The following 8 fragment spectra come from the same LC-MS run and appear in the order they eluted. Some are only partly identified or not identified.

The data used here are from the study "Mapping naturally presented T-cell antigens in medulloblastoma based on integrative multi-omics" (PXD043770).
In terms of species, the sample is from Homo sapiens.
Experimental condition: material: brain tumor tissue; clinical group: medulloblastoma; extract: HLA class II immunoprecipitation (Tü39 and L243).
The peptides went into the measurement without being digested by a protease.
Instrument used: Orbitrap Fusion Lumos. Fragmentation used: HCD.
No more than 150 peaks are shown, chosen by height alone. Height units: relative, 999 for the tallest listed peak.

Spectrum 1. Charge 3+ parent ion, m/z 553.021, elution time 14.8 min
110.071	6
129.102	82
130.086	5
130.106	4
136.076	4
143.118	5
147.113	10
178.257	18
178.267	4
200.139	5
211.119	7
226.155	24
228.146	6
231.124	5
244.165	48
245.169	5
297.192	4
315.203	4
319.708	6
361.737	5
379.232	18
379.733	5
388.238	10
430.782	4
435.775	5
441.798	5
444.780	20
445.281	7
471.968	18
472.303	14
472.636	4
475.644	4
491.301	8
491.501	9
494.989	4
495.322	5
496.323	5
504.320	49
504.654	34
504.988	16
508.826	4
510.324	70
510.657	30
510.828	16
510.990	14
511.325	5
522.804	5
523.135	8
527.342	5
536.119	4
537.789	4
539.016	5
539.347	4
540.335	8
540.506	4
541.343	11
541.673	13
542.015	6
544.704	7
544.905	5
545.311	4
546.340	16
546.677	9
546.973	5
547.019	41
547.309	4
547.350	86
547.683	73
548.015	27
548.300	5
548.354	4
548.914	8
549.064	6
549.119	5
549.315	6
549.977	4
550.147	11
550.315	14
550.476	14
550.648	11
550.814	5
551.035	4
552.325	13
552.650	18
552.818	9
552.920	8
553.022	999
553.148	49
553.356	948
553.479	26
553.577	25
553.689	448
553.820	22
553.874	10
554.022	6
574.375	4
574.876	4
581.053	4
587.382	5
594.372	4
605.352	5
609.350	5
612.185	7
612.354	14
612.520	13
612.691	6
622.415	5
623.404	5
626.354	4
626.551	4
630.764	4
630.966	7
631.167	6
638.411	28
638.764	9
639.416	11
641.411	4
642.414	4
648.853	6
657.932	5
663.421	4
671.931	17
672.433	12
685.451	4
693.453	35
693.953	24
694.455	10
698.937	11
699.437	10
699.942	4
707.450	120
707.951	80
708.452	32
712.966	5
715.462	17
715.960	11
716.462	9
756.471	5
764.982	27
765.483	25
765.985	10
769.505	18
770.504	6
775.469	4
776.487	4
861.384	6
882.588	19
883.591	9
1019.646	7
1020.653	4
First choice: ARGPKKHLKRVAAPK (99%)
Mods: none; Molecular formula: C74H133N27O16; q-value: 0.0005; Precursor neutral mass: 1656.041 Da
Interpreted peaks: 110.07 imm(H) | 129.10 y(1)-H2O | 130.09 y(1)-NH3 | 130.11 y(1)-H2O M+1 | 147.11 y(1) | 211.12 b(2)-NH3 | 226.16 y(2)-H2O | 228.15 b(2) | 244.17 y(2) | 245.17 y(2) M+1 | 297.19 y(3)-H2O | 315.20 y(3) | 319.71 b(6)++ | 379.23 b(7)-H2O++ | 379.73 b(7)-H2O++ M+1 | 388.24 b(7)++ | 435.78 b(8)-H2O++ | 441.80 y(8)++ | 444.78 b(8)++ | 445.28 b(8)++ M+1 | 508.83 b(9)++ | 547.02 prec-H2O+++ | 547.35 prec-NH3+++ | 547.68 prec-NH3+++ M+1 | 548.02 prec-NH3+++ M+2 | 548.35 prec-NH3+++ M+3 | 553.02 prec+++ | 553.36 prec+++ M+1 | 553.69 prec+++ M+2 | 554.02 prec+++ M+3 | 574.38 y(10)++ | 574.88 y(10)++ M+1 | 638.41 b(6) | 639.42 b(6) M+1 | 641.41 y(6) | 642.41 y(6) M+1 | 663.42 b(12)-NH3++ | 671.93 b(12)++ | 672.43 b(12)++ M+1 | 698.94 b(13)-NH3++ | 699.44 b(13)-NH3++ M+1 | 699.94 b(13)-NH3++ M+2 | 707.45 b(13)++ | 707.95 b(13)++ M+1 | 708.45 b(13)++ M+2 | 715.46 y(13)++ | 715.96 y(13)++ M+1 | 716.46 y(13)++ M+2 | 769.51 y(7) | 770.50 y(7) M+1 | 775.47 b(7) | 882.59 y(8) | 883.59 y(8) M+1 | 1019.65 y(9) | 1020.65 y(9) M+1

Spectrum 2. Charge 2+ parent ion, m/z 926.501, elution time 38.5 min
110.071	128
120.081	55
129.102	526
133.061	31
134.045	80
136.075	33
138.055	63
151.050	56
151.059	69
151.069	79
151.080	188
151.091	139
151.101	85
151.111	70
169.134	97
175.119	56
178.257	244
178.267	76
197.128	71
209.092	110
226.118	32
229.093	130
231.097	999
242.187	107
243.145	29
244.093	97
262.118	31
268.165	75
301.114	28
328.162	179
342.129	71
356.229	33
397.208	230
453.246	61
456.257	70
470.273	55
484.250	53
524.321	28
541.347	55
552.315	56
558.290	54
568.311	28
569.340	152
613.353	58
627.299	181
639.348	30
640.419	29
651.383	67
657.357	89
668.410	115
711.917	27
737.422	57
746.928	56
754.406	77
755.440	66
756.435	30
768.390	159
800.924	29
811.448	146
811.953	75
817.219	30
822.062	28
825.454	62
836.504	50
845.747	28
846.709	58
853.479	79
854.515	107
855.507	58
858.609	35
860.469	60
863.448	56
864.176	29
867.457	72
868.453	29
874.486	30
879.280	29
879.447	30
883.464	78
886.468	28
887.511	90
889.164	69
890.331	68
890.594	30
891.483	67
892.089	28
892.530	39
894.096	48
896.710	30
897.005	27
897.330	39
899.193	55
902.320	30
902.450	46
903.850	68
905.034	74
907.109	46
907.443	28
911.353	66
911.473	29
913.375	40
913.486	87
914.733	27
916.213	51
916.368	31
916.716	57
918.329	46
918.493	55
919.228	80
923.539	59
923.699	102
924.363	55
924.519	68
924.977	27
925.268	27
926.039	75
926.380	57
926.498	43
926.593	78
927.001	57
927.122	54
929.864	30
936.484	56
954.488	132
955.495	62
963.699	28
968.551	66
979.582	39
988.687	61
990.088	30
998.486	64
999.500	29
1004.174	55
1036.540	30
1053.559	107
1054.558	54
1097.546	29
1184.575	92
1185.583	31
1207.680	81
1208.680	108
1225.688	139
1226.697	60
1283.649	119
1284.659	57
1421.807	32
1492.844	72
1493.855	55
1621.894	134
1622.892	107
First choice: LKNNVVSVNKEPVAEPD (90%)
Mods: none; Molecular formula: C80H134N22O28; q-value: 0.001; Precursor neutral mass: 1850.987 Da
Interpreted peaks: 134.05 y(1) | 231.10 y(2) | 242.19 b(2) | 268.17 int(PVA) | 328.16 int(NNV) | 342.13 y(3)-H2O | 356.23 b(3) | 397.21 int(EPVA) | 453.25 b(4)-NH3 | 456.26 int(KNNV) | 470.27 b(4) | 541.35 a(5) | 552.32 b(5)-NH3 | 569.34 b(5) | 613.35 b(11)++ | 627.30 y(6) | 651.38 b(6)-NH3 | 668.41 b(6) | 737.42 b(7)-H2O | 746.93 b(14)++ | 755.44 b(7) | 811.45 b(15)++ | 811.95 b(15)++ M+1 | 836.50 b(8)-H2O | 854.52 b(8) | 926.50 prec++ | 927.00 prec++ M+1 | 968.55 b(9) | 998.49 y(9) | 1097.55 y(10) | 1184.58 y(11) | 1185.58 y(11) M+1 | 1207.68 b(11)-H2O | 1208.68 b(11)-H2O M+1 | 1225.69 b(11) | 1226.70 b(11) M+1 | 1283.65 y(12) | 1284.66 y(12) M+1 | 1421.81 b(13) | 1492.84 b(14) | 1493.86 b(14) M+1 | 1621.89 b(15) | 1622.89 b(15) M+1

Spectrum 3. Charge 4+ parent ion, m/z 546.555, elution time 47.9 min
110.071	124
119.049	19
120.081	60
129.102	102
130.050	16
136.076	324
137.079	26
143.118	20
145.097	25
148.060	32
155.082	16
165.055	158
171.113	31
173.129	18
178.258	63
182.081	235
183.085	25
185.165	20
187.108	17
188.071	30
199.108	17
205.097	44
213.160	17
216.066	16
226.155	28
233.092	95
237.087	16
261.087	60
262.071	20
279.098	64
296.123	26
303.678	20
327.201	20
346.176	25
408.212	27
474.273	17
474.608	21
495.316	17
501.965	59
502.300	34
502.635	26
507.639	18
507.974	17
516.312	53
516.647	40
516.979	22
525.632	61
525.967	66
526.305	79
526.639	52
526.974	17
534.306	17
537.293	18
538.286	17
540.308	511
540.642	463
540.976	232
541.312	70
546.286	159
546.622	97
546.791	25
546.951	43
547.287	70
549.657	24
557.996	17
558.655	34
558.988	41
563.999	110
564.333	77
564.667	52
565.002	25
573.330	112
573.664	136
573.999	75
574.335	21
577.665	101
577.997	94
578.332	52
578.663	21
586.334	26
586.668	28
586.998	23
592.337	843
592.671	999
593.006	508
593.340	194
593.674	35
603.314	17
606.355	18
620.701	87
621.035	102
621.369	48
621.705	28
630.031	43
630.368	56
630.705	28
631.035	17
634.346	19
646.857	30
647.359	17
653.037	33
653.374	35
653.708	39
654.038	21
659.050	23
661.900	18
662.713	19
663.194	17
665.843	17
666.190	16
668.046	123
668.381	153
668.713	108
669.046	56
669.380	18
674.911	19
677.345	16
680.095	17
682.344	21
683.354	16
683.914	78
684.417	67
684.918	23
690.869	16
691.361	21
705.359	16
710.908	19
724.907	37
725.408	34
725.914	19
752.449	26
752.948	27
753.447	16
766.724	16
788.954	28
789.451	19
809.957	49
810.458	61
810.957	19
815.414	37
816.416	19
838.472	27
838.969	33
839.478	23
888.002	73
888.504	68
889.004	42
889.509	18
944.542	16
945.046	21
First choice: TPKPKRPAILTYHDVGLNY (99%)
Mods: none; Molecular formula: C101H159N27O27; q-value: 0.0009; Precursor neutral mass: 2182.191 Da
Interpreted peaks: 110.07 imm(H) | 136.08 imm(Y) | 137.08 imm(Y) M+1 | 171.11 a(2) | 182.08 y(1) | 183.09 y(1) M+1 | 199.11 b(2) | 226.16 int(PK) | 279.10 y(2)-NH3 | 296.12 y(2) | 327.20 b(3) | 495.32 b(9)++ | 501.97 b(13)+++ | 502.30 b(13)+++ M+1 | 502.64 b(13)+++ M+2 | 540.31 b(14)+++ | 540.64 b(14)+++ M+1 | 540.98 b(14)+++ M+2 | 541.31 b(14)+++ M+3 | 573.33 b(15)+++ | 573.66 b(15)+++ M+1 | 574.00 b(15)+++ M+2 | 574.34 b(15)+++ M+3 | 592.34 b(16)+++ | 592.67 b(16)+++ M+1 | 593.01 b(16)+++ M+2 | 593.34 b(16)+++ M+3 | 630.03 b(17)+++ | 630.37 b(17)+++ M+1 | 630.71 b(17)+++ M+2 | 631.04 b(17)+++ M+3 | 668.05 b(18)+++ | 668.38 b(18)+++ M+1 | 668.71 b(18)+++ M+2 | 669.05 b(18)+++ M+3 | 674.91 b(12)-H2O++ | 683.91 b(12)++ | 684.42 b(12)++ M+1 | 684.92 b(12)++ M+2 | 752.45 b(13)++ | 752.95 b(13)++ M+1 | 753.45 b(13)++ M+2 | 809.96 b(14)++ | 810.46 b(14)++ M+1 | 810.96 b(14)++ M+2 | 888.00 b(16)++ | 888.50 b(16)++ M+1 | 889.00 b(16)++ M+2 | 889.51 b(16)++ M+3 | 944.54 b(17)++ | 945.05 b(17)++ M+1

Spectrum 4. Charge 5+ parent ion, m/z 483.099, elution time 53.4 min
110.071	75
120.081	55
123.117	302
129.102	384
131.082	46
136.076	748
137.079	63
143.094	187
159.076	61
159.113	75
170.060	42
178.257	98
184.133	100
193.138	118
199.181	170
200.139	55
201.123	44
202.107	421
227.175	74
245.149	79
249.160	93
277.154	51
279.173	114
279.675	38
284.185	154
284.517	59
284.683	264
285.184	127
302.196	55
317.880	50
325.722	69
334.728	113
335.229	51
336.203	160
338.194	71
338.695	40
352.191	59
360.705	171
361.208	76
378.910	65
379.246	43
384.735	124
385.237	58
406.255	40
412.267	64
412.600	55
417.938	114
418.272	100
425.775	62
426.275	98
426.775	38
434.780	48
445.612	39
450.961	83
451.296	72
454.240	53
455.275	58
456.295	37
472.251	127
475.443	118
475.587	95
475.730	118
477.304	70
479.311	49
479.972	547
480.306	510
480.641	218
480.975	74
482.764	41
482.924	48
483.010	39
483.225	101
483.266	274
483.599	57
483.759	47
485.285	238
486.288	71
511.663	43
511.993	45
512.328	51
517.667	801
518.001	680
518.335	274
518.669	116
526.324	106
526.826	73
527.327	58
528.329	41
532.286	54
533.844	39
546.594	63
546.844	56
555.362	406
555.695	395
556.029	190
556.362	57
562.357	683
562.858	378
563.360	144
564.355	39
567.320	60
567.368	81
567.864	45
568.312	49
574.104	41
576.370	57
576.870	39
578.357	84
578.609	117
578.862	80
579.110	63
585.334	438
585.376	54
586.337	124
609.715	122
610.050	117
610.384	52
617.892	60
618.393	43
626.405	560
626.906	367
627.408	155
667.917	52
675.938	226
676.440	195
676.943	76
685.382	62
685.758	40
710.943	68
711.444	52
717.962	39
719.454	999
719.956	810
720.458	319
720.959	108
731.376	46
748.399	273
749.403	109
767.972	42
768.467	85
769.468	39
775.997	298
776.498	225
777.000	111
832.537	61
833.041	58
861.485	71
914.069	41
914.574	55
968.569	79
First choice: TGAKNLYIISVKGIKGRLNRLP (99%)
Mods: none; Molecular formula: C109H191N33O28; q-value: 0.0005; Precursor neutral mass: 2410.459 Da
Interpreted peaks: 131.08 a(2) | 136.08 imm(Y) | 137.08 imm(Y) M+1 | 159.08 b(2) | 199.18 int(II-CO) | 200.14 int(AK) | 201.12 int(IS) | 227.18 int(II) | 249.16 int(LY-CO) | 277.15 int(LY) | 417.94 y(11)+++ | 418.27 y(11)+++ M+1 | 450.96 y(12)+++ | 451.30 y(12)+++ M+1 | 454.24 b(5)-H2O | 472.25 b(5) | 477.30 y(8)++ | 479.97 y(13)+++ | 480.31 y(13)+++ M+1 | 480.64 y(13)+++ M+2 | 480.98 y(13)+++ M+3 | 517.67 y(14)+++ | 518.00 y(14)+++ M+1 | 518.34 y(14)+++ M+2 | 518.67 y(14)+++ M+3 | 533.84 y(9)++ | 555.36 y(15)+++ | 555.70 y(15)+++ M+1 | 556.03 y(15)+++ M+2 | 556.36 y(15)+++ M+3 | 562.36 y(10)++ | 562.86 y(10)++ M+1 | 563.36 y(10)++ M+2 | 567.32 b(6)-H2O | 568.31 b(6)-NH3 | 585.33 b(6) | 586.34 b(6) M+1 | 609.72 y(16)+++ | 610.05 y(16)+++ M+1 | 610.38 y(16)+++ M+2 | 617.89 y(11)-NH3++ | 618.39 y(11)-NH3++ M+1 | 626.41 y(11)++ | 626.91 y(11)++ M+1 | 627.41 y(11)++ M+2 | 675.94 y(12)++ | 676.44 y(12)++ M+1 | 676.94 y(12)++ M+2 | 710.94 y(13)-NH3++ | 711.44 y(13)-NH3++ M+1 | 719.45 y(13)++ | 719.96 y(13)++ M+1 | 720.46 y(13)++ M+2 | 720.96 y(13)++ M+3 | 731.38 b(7)-NH3 | 748.40 b(7) | 749.40 b(7) M+1 | 776.00 y(14)++ | 776.50 y(14)++ M+1 | 777.00 y(14)++ M+2 | 832.54 y(15)++ | 833.04 y(15)++ M+1 | 861.49 b(8) | 914.07 y(16)++ | 914.57 y(16)++ M+1

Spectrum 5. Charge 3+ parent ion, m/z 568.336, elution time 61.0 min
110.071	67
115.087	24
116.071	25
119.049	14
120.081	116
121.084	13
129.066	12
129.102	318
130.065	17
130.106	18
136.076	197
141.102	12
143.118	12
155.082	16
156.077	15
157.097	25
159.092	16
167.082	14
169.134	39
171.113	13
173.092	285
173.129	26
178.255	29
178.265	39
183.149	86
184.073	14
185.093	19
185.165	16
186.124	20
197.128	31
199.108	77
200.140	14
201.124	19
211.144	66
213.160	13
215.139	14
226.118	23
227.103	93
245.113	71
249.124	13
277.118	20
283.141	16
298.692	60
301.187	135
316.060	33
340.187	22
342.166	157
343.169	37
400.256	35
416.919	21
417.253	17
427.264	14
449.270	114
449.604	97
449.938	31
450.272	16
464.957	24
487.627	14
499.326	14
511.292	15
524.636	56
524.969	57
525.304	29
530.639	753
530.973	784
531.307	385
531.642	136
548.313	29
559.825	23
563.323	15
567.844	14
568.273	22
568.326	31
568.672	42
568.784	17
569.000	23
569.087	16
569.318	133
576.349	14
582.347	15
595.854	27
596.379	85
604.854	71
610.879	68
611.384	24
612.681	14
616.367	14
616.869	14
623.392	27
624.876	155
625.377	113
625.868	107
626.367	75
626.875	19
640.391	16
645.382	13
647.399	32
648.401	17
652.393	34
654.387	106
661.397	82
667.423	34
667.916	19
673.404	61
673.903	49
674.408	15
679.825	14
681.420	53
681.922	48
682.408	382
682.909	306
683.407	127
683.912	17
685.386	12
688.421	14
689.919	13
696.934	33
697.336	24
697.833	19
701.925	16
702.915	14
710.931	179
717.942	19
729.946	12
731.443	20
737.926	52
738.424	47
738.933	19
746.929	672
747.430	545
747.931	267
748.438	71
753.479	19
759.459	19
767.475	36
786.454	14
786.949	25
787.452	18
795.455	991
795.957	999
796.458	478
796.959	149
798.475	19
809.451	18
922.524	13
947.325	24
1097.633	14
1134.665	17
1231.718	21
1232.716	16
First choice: LPEISSIRRVPLPPE (99%)
Mods: none; Molecular formula: C77H131N21O22; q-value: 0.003; Precursor neutral mass: 1701.986 Da
Interpreted peaks: 169.13 int(VP-CO) | 173.13 int(IS-CO) | 183.15 a(2) | 197.13 int(VP) | 201.12 int(IS) | 211.14 b(2) | 227.10 y(2)-H2O | 245.11 y(2) | 340.19 b(3) | 342.17 y(3) | 343.17 y(3) M+1 | 530.64 y(14)+++ | 530.97 y(14)+++ M+1 | 531.31 y(14)+++ M+2 | 531.64 y(14)+++ M+3 | 576.35 b(10)++ | 582.35 y(10)++ | 616.37 b(11)-NH3++ | 616.87 b(11)-NH3++ M+1 | 624.88 b(11)++ | 625.38 b(11)++ M+1 | 625.87 y(11)++ | 626.37 y(11)++ M+1 | 673.40 y(12)-H2O++ | 673.90 y(12)-H2O++ M+1 | 674.41 y(12)-H2O++ M+2 | 681.42 b(12)++ | 681.92 b(12)++ M+1 | 682.41 y(12)++ | 682.91 y(12)++ M+1 | 683.41 y(12)++ M+2 | 683.91 y(12)++ M+3 | 729.95 b(13)++ | 737.93 y(13)-H2O++ | 738.42 y(13)-H2O++ M+1 | 738.93 y(13)-H2O++ M+2 | 746.93 y(13)++ | 747.43 y(13)++ M+1 | 747.93 y(13)++ M+2 | 748.44 y(13)++ M+3 | 786.45 y(14)-H2O++ | 786.95 y(14)-NH3++ | 787.45 y(14)-NH3++ M+1 | 795.46 y(14)++ | 795.96 y(14)++ M+1 | 796.46 y(14)++ M+2 | 796.96 y(14)++ M+3 | 1134.67 b(10)-NH3 | 1231.72 b(11)-NH3 | 1232.72 b(11)-NH3 M+1

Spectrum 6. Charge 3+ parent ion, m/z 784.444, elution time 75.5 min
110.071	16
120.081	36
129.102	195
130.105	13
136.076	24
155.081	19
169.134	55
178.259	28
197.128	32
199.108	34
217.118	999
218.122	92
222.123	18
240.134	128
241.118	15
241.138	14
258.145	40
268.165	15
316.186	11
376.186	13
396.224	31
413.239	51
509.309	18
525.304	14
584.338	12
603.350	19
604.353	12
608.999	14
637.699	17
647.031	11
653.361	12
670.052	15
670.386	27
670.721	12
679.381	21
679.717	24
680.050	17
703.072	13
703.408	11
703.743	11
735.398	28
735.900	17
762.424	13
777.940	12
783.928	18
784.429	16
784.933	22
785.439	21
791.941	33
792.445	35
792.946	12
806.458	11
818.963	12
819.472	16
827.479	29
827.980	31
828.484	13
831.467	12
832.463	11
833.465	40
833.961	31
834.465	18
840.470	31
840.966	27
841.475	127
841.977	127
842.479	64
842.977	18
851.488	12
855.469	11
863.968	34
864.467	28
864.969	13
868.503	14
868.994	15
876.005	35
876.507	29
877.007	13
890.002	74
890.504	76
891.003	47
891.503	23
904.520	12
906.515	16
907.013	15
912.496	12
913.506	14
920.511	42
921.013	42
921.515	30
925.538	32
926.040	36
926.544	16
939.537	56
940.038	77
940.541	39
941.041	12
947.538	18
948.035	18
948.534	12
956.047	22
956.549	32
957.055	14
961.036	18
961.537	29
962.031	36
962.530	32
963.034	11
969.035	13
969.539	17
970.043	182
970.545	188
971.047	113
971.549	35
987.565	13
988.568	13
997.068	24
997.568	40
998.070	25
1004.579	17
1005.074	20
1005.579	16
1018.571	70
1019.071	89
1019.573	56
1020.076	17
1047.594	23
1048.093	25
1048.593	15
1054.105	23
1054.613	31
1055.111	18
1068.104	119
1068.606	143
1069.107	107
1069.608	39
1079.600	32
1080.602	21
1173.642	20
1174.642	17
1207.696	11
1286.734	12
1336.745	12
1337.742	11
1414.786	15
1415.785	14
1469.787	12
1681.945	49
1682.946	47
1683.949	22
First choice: KEPGLQIWRVEKFDLVPVPT (99%)
Mods: none; Molecular formula: C111H175N27O29; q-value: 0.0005; Precursor neutral mass: 2350.310 Da
Interpreted peaks: 120.08 imm(F) | 155.08 int(PG) | 169.13 int(VP-CO) | 197.13 int(VP) | 199.11 y(2)-H2O | 217.12 y(2) | 218.12 y(2) M+1 | 240.13 b(2)-H2O | 241.12 b(2)-NH3 | 241.14 b(2)-H2O M+1 | 258.15 b(2) | 268.17 int(PGL) | 316.19 y(3) | 376.19 int(FDL) | 396.22 int(PGLQ) | 413.24 y(4) | 509.31 int(PGLQI) | 525.30 b(5) | 653.36 b(6) | 806.46 b(13)++ | 841.48 y(14)-NH3++ | 841.98 y(14)-NH3++ M+1 | 842.48 y(14)-NH3++ M+2 | 842.98 y(14)-NH3++ M+3 | 863.97 b(14)++ | 864.47 b(14)++ M+1 | 864.97 b(14)++ M+2 | 920.51 b(15)++ | 921.01 b(15)++ M+1 | 921.52 b(15)++ M+2 | 961.04 b(16)-H2O++ | 961.54 b(16)-NH3++ | 962.03 b(16)-NH3++ M+1 | 962.53 b(16)-NH3++ M+2 | 963.03 b(16)-NH3++ M+3 | 970.04 b(16)++ | 970.55 b(16)++ M+1 | 971.05 b(16)++ M+2 | 971.55 b(16)++ M+3 | 997.57 y(9)-H2O | 1018.57 b(17)++ | 1019.07 b(17)++ M+1 | 1019.57 b(17)++ M+2 | 1020.08 b(17)++ M+3 | 1047.59 y(18)++ | 1048.09 y(18)++ M+1 | 1048.59 y(18)++ M+2 | 1068.10 b(18)++ | 1068.61 b(18)++ M+1 | 1069.11 b(18)++ M+2 | 1069.61 b(18)++ M+3 | 1207.70 b(10) | 1336.75 b(11) | 1337.74 b(11) M+1 | 1681.95 y(14)-NH3 | 1682.95 y(14)-NH3 M+1 | 1683.95 y(14)-NH3 M+2

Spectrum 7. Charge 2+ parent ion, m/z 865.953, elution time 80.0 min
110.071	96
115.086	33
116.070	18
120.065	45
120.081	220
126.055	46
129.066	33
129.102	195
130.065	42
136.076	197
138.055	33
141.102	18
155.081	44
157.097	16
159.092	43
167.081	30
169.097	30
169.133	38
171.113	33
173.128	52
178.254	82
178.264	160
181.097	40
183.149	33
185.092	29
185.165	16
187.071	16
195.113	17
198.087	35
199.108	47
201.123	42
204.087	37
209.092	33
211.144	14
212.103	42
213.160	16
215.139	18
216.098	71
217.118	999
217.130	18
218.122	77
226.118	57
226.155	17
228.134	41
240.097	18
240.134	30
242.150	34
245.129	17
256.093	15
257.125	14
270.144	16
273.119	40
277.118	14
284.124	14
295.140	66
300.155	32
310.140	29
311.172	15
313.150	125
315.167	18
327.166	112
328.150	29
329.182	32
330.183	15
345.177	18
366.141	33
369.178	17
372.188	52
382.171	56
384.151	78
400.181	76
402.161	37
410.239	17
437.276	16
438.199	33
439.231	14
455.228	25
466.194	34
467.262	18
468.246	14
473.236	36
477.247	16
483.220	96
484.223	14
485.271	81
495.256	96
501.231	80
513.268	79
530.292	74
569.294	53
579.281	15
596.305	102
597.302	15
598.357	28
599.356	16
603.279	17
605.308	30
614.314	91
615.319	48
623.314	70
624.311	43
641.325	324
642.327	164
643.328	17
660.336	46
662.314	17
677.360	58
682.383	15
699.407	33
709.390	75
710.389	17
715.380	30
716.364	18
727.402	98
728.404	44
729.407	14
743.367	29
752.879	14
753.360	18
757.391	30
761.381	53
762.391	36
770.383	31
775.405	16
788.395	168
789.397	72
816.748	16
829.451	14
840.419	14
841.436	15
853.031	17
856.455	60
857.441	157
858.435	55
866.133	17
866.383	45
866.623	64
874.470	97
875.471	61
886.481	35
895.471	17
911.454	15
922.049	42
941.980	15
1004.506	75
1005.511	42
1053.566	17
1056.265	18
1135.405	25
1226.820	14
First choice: EGSQVLLFPSQSLQPT (99%)
Mods: none; Molecular formula: C77H123N19O26; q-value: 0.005; Precursor neutral mass: 1729.891 Da
Interpreted peaks: 120.07 y(1) | 120.08 imm(F) | 187.07 b(2) | 199.11 y(2)-H2O | 217.12 y(2) | 218.12 y(2) M+1 | 256.09 b(3)-H2O | 273.12 int(GSQ) | 295.14 int(PSQ-H2O) | 311.17 int(QSL-H2O) | 313.15 int(PSQ) | 315.17 int(SQV) | 327.17 y(3)-H2O | 328.15 y(3)-NH3 | 329.18 int(QSL) | 330.18 int(QSL) M+1 | 345.18 y(3) | 372.19 int(GSQV) | 384.15 b(4)-H2O | 400.18 int(PSQS) | 402.16 b(4) | 473.24 a(5) | 483.22 b(5)-H2O | 484.22 b(5)-H2O M+1 | 501.23 b(5) | 513.27 int(PSQSL) | 596.31 b(6)-H2O | 614.31 b(6) | 615.32 b(6) M+1 | 641.33 int(PSQSLQ) | 642.33 int(PSQSLQ) M+1 | 643.33 int(PSQSLQ) M+2 | 699.41 a(7) | 709.39 b(7)-H2O | 710.39 b(7)-H2O M+1 | 727.40 b(7) | 728.40 b(7) M+1 | 729.41 b(7) M+2 | 840.42 y(8)-NH3 | 856.46 b(8)-H2O | 857.44 y(8) | 874.47 b(8) | 875.47 b(8) M+1 | 1004.51 y(9) | 1005.51 y(9) M+1

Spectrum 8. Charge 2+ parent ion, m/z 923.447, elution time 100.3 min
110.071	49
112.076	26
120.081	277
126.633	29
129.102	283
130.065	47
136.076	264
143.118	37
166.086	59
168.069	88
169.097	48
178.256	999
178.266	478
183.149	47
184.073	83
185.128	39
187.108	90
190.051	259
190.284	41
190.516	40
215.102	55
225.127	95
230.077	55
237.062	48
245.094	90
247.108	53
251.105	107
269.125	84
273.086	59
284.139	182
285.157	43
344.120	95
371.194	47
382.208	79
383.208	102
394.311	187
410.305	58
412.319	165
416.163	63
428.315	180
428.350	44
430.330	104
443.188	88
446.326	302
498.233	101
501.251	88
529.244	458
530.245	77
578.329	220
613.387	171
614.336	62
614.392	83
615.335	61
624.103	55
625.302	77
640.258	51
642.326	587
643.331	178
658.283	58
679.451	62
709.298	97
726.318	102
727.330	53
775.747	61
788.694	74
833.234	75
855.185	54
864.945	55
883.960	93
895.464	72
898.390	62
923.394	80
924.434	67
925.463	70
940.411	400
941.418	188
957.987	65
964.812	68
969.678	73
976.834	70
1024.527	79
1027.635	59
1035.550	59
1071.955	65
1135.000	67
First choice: M[Oxidation]PGNIIPWVDNNVDVF (80%); else MP[Oxidation]GNIIPWVDNNVDVF (10%)
The fragments leave the site open.
Precursor neutral mass: 1844.879 Da
Interpreted peaks (first sequence): 120.08 imm(F) | 166.09 y(1) | 245.09 b(2) | 416.16 b(4) | 501.25 a(5) | 529.24 b(5) | 530.25 b(5) M+1 | 578.33 b(6)-CH4SO | 614.34 a(6) | 625.30 b(6)-NH3 | 642.33 b(6) | 643.33 b(6) M+1 | 925.46 b(8) | 1024.53 b(9)